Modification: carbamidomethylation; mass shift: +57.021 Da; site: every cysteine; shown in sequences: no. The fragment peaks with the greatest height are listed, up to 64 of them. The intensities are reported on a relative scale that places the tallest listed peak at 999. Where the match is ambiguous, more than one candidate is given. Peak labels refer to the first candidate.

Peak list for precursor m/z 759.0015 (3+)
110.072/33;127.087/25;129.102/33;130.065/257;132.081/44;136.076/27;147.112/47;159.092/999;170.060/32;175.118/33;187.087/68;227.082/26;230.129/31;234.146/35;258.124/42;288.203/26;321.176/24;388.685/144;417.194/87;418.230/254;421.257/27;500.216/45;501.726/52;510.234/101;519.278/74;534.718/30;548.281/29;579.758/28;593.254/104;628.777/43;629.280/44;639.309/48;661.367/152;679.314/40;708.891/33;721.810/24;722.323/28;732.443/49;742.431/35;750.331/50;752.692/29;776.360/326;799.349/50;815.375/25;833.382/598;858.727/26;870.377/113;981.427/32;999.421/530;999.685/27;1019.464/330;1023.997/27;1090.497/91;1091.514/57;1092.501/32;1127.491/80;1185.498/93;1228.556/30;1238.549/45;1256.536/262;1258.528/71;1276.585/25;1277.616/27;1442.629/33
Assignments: nothing assigned
Peptide: unidentified
Precursor neutral mass: 2273.983 Da

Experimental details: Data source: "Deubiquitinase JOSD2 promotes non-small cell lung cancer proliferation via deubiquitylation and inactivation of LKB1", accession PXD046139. Sample origin: Homo sapiens. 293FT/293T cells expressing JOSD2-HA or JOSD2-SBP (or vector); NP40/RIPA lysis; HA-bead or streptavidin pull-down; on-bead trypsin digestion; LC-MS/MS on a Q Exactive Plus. The sample: material: cell lysate affinity pull-down. Proteolysis: trypsin. The mass spectrometer used was Q Exactive Plus, with HCD as the fragmentation method.